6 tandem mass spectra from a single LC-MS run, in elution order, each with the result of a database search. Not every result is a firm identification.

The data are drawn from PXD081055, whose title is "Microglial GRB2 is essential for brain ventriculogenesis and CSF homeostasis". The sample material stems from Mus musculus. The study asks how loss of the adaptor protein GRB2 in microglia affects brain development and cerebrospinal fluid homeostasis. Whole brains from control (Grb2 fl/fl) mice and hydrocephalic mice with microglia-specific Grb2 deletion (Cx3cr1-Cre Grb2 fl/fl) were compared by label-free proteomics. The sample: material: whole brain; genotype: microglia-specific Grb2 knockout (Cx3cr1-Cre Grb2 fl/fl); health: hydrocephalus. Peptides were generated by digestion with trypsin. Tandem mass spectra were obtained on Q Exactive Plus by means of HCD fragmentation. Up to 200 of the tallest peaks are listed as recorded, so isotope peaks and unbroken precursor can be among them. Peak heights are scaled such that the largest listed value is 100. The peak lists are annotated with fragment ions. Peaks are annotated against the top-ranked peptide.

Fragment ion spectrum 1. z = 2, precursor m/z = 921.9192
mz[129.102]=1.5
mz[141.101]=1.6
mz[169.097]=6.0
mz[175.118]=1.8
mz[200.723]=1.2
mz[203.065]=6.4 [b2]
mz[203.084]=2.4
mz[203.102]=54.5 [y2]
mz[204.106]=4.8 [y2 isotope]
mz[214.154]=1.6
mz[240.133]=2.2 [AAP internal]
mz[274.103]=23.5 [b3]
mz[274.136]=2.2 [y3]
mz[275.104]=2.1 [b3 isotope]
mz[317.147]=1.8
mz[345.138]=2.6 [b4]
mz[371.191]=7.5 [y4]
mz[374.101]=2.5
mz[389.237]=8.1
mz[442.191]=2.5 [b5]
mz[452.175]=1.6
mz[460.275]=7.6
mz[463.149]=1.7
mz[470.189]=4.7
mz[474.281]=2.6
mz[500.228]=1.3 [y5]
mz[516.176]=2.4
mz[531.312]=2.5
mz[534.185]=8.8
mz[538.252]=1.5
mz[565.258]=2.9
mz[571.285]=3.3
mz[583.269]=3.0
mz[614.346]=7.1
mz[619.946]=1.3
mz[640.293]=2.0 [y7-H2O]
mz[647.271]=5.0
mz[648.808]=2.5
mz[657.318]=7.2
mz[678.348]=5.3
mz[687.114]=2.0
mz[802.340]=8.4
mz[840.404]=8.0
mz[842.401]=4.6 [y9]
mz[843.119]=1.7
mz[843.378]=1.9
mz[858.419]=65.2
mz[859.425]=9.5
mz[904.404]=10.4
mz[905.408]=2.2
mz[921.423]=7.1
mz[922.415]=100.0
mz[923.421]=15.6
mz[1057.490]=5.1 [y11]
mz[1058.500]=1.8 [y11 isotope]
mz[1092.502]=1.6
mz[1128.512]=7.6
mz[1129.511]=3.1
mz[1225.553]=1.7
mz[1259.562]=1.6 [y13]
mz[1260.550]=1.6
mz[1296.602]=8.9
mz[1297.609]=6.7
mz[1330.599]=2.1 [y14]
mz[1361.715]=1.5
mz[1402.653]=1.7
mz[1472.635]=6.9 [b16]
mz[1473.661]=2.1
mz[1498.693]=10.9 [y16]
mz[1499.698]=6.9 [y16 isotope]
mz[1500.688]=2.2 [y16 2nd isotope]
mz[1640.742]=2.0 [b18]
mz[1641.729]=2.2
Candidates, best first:
- SDAAPAASDSKPSSAEPAPS - 99%
Modifications: none
Formula: C75H119N21O33
Species: Mus musculus
Order not shown by the fragments: S1-D2, S8-D9, S10-K11, P12-A15, P19-S20

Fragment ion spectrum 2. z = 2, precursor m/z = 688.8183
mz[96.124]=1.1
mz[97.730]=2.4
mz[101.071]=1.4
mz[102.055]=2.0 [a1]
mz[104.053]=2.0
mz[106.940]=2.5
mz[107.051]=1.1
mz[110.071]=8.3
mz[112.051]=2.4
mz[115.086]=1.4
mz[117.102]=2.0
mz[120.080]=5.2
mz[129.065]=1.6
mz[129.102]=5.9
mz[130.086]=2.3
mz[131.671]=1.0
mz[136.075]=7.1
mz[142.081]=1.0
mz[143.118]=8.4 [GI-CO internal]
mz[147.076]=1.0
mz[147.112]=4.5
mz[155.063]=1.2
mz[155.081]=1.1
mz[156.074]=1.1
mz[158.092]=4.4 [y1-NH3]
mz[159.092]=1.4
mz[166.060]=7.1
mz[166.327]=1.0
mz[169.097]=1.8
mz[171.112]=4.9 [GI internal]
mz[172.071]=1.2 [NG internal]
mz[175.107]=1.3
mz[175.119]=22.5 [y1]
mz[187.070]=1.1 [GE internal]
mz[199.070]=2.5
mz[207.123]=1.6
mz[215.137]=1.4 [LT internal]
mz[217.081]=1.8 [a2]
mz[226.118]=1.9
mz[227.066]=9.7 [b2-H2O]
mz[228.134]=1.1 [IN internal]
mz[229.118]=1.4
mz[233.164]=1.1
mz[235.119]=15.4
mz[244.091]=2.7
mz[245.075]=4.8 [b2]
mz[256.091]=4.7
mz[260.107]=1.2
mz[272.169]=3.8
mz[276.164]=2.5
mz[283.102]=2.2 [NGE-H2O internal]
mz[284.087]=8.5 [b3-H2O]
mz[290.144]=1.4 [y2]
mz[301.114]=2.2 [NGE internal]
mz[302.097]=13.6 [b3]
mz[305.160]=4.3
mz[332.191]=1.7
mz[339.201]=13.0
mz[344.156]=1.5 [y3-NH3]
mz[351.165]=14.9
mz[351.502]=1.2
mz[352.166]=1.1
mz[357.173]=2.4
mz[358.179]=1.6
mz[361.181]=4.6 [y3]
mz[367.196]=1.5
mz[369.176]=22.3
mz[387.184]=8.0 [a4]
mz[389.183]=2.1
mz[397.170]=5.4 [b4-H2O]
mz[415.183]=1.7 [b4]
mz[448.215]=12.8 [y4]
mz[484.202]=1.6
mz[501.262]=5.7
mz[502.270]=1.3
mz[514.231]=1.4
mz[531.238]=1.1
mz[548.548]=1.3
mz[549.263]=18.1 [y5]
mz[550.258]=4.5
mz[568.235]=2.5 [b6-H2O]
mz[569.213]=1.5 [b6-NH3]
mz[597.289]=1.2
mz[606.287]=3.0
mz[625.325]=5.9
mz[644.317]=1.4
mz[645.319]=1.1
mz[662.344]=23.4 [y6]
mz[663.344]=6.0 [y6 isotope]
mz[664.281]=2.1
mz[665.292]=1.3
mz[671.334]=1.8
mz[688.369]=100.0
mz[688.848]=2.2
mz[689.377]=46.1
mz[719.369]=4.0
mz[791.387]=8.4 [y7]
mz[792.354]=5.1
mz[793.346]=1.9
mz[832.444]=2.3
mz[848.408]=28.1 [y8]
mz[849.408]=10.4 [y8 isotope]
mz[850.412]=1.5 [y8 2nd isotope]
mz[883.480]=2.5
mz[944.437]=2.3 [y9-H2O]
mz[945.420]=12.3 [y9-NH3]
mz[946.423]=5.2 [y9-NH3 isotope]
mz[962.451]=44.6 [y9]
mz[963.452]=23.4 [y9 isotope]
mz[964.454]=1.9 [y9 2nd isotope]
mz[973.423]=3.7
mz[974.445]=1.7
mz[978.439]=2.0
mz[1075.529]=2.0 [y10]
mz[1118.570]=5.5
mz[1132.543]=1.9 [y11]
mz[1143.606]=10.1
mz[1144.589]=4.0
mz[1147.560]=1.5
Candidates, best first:
- EN(deam)GINGELTSADR - 98%
Modifications: deamidation on N2
Formula: C54H89N17O25
Species: Mus musculus
Order not shown by the fragments: E1-N2

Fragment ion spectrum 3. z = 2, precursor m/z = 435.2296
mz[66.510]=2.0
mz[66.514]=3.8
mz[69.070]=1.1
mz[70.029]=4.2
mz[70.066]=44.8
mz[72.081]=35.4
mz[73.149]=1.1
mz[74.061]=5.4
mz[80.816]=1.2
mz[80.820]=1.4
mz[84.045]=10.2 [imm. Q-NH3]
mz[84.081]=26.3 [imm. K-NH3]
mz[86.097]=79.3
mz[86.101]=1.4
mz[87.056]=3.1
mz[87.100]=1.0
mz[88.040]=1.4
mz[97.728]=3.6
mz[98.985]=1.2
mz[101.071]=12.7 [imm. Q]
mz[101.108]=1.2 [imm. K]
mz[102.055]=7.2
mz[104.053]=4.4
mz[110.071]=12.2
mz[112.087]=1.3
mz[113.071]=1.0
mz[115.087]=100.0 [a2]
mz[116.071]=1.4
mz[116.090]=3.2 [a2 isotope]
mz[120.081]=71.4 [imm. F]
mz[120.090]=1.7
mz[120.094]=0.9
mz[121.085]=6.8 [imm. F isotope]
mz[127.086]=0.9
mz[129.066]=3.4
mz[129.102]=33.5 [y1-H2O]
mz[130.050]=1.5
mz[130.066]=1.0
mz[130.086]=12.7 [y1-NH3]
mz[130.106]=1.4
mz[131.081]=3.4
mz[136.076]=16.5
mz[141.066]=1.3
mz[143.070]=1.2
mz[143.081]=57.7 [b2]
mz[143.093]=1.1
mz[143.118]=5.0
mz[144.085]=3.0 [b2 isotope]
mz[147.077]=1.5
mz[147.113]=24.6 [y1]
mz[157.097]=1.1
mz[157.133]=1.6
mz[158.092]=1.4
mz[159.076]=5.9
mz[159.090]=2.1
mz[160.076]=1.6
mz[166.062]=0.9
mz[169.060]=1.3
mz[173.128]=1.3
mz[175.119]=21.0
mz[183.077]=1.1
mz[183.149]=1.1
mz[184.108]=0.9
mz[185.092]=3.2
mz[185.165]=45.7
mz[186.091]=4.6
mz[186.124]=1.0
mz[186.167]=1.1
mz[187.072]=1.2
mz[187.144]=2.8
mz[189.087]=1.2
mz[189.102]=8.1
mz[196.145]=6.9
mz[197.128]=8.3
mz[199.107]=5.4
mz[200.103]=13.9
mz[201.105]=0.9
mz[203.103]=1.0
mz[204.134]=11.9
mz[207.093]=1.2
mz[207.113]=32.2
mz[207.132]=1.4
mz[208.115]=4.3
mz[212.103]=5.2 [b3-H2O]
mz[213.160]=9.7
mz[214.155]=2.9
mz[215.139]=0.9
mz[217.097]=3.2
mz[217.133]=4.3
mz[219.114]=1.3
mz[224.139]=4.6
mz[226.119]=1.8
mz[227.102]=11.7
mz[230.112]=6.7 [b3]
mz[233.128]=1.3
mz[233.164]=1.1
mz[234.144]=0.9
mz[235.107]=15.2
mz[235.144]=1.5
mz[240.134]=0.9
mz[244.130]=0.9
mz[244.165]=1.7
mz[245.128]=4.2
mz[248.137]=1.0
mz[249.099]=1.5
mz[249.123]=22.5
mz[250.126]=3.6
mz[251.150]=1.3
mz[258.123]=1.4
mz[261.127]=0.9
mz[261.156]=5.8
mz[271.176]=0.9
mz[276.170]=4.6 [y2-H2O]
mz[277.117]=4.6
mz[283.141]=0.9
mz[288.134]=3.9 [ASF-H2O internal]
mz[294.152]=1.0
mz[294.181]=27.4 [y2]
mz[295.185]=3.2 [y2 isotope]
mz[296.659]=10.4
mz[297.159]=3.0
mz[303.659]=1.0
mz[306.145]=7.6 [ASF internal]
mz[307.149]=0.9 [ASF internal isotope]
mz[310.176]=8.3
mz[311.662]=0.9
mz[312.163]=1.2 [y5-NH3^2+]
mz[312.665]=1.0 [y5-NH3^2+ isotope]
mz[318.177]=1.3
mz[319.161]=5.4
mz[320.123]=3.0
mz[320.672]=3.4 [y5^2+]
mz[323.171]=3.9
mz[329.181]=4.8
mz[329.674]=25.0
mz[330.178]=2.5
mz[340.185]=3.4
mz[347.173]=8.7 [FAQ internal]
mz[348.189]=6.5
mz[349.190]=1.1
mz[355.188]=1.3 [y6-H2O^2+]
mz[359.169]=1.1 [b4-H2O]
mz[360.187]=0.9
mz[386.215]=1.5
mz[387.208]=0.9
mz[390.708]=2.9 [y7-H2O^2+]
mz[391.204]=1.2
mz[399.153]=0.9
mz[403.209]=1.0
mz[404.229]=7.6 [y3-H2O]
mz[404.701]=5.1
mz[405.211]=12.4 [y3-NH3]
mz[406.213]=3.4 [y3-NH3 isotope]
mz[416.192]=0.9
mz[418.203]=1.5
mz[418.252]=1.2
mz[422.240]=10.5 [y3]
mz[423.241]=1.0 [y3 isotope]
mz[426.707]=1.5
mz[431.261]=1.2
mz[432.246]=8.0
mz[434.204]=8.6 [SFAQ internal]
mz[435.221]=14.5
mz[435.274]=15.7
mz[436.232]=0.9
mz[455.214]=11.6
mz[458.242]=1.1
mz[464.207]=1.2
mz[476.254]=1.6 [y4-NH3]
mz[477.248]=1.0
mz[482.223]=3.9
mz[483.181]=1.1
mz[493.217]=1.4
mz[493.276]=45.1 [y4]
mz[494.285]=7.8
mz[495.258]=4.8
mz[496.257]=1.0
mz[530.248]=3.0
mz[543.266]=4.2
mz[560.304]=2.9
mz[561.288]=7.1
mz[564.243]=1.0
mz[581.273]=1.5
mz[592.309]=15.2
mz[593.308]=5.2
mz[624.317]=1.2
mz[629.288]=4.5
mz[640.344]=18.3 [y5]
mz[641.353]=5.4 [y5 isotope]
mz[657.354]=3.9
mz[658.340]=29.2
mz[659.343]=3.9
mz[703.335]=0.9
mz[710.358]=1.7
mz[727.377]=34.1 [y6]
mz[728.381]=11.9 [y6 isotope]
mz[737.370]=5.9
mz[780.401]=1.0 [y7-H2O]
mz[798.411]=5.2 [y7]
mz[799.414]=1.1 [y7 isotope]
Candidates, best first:
- AASFAQFK - 99%
Modifications: none
Formula: C41H60N10O11
Order not shown by the fragments: none

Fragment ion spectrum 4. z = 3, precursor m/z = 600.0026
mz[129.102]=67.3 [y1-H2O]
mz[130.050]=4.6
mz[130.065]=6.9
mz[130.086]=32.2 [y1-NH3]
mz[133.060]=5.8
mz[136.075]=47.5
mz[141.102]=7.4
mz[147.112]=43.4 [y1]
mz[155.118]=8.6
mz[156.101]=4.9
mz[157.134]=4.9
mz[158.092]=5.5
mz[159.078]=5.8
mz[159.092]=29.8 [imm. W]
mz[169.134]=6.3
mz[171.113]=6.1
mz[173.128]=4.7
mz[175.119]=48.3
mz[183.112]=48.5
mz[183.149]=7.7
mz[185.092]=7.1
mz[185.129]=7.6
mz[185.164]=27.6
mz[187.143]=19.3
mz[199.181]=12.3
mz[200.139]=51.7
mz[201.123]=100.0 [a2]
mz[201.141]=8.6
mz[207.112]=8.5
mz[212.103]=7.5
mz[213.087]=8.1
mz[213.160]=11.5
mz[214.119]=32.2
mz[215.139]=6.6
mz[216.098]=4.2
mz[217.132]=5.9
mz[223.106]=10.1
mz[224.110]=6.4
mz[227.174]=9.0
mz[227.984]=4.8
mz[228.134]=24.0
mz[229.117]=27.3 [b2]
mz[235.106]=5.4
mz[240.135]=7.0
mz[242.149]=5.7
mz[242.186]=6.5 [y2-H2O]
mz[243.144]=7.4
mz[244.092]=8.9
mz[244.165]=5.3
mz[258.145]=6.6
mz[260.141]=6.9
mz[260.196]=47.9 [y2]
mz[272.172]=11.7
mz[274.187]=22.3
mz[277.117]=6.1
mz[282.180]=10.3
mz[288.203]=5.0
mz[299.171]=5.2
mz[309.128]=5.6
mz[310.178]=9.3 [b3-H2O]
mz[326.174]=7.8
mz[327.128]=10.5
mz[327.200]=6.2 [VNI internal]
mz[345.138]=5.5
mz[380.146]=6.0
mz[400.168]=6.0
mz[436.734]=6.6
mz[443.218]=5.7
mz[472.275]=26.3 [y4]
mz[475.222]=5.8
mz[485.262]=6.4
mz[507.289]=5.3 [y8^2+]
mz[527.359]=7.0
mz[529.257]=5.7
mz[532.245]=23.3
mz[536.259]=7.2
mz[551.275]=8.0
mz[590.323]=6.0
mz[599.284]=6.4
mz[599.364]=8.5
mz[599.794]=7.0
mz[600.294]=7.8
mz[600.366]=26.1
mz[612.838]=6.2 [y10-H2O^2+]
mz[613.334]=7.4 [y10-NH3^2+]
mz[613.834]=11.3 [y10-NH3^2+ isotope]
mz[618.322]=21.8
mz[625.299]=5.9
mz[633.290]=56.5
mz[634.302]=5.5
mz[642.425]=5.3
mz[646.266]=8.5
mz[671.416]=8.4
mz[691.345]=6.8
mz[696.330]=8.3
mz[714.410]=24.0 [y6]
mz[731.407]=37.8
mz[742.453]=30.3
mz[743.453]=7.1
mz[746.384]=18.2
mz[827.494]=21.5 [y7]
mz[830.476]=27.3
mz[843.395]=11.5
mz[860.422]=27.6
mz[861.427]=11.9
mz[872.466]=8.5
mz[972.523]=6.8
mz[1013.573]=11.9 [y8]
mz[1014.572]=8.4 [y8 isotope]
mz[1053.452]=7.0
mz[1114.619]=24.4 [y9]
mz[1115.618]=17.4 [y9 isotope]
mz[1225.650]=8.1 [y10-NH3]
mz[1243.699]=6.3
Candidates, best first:
- EVVNIQTWINKPDIK via the M+1 peak - 98%
Modifications: none
Formula: C82H133N21O24
Species: Mus musculus
Order not shown by the fragments: E1-V2, V3-Q6, N10-K11, P12-D13

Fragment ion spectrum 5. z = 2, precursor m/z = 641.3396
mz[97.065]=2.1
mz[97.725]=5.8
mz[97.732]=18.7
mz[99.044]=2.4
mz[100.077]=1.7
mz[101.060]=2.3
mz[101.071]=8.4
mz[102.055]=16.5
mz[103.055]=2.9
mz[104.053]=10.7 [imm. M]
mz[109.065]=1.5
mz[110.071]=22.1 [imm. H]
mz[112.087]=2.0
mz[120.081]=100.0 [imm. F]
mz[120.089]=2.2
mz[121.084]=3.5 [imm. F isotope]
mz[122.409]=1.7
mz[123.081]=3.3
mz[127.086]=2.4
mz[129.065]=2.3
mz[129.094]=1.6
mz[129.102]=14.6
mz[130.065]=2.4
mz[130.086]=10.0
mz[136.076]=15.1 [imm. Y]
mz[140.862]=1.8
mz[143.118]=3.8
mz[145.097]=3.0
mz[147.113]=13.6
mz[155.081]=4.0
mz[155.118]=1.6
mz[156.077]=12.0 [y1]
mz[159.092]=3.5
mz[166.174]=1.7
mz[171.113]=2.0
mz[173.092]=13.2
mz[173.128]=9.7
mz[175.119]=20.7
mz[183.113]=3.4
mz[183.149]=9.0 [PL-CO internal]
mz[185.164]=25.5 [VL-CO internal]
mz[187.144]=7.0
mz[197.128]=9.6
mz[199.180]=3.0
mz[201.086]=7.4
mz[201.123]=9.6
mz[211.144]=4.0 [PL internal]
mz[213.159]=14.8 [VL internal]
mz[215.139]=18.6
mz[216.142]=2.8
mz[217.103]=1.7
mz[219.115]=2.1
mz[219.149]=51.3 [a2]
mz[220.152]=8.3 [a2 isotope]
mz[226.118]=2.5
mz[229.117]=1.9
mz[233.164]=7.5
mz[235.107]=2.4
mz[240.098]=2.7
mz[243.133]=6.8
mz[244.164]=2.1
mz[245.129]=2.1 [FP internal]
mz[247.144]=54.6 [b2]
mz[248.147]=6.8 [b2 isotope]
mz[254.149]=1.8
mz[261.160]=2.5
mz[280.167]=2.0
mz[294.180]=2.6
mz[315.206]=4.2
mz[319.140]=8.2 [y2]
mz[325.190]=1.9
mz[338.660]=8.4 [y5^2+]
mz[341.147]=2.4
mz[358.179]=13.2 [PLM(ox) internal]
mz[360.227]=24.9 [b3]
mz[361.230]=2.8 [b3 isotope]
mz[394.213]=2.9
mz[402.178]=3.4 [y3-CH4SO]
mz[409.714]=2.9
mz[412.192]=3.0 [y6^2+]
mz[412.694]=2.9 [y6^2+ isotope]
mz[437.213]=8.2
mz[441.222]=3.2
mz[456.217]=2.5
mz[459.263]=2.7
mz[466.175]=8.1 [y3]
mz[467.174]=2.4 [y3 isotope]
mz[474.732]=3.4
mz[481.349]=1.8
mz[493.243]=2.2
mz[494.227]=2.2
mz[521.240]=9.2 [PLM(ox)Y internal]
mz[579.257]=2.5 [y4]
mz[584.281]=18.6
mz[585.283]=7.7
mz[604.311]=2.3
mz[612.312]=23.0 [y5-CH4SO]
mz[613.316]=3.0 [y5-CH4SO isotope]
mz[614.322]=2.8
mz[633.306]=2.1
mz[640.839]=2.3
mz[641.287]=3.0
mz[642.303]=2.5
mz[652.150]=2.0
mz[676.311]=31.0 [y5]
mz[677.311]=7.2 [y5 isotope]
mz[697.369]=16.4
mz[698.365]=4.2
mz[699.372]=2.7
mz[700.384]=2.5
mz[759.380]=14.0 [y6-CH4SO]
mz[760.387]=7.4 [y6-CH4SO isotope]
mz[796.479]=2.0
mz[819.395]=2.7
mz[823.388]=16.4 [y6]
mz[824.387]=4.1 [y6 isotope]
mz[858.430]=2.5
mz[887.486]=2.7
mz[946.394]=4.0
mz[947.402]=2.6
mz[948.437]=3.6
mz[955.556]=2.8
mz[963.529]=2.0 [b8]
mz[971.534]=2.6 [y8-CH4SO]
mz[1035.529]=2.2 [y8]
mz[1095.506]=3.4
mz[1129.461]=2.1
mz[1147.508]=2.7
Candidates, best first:
- FVLVFPLM(ox)YH - 99%
Modifications: oxidation on M8
Formula: C65H92N12O13S
Species: Mus musculus
Order not shown by the fragments: F1-V2

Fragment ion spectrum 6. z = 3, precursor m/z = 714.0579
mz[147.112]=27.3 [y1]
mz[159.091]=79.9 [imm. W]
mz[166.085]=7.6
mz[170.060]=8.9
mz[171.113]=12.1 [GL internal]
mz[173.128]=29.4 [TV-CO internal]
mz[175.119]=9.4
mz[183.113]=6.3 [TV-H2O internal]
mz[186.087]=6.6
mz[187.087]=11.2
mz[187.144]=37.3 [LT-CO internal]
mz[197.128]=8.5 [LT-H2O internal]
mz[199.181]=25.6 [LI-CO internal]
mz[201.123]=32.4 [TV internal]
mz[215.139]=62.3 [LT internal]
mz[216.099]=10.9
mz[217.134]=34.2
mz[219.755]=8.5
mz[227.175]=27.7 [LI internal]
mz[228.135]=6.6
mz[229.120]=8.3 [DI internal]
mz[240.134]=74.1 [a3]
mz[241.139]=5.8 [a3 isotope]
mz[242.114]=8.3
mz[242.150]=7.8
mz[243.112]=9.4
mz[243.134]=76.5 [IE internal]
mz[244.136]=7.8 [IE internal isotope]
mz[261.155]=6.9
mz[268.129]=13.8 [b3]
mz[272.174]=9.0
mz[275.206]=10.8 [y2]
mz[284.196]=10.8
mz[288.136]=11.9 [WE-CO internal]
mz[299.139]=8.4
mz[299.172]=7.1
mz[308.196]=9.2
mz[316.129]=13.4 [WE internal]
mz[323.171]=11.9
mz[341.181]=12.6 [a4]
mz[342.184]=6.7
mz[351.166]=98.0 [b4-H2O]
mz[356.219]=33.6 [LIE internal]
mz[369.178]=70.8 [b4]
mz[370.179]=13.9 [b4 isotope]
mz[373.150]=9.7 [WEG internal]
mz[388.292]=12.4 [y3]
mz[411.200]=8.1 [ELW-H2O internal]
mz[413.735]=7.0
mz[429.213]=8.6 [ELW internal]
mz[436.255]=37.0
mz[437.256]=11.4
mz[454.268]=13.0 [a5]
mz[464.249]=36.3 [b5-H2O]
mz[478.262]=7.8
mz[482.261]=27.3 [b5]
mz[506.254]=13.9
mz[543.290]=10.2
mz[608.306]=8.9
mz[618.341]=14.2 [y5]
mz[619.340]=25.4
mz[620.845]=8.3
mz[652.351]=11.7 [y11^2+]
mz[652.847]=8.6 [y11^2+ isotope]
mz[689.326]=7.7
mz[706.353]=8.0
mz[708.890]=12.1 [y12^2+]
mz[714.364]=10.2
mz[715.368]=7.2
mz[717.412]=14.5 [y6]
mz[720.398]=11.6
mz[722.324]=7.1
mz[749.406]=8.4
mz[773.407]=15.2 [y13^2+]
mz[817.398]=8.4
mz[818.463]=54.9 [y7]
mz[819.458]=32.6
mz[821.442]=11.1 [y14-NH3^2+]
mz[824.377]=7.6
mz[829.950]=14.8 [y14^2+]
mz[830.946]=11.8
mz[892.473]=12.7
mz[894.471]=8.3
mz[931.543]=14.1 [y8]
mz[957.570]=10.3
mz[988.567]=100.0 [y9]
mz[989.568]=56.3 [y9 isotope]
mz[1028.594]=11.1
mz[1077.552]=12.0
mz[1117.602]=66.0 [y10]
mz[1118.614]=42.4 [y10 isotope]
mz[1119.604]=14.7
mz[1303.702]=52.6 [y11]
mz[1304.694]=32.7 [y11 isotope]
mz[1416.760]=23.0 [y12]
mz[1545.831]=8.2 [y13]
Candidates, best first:
- N(-nh3)GLTLIELWEGLTVDDIKK - 70%
- something unlisted - 30%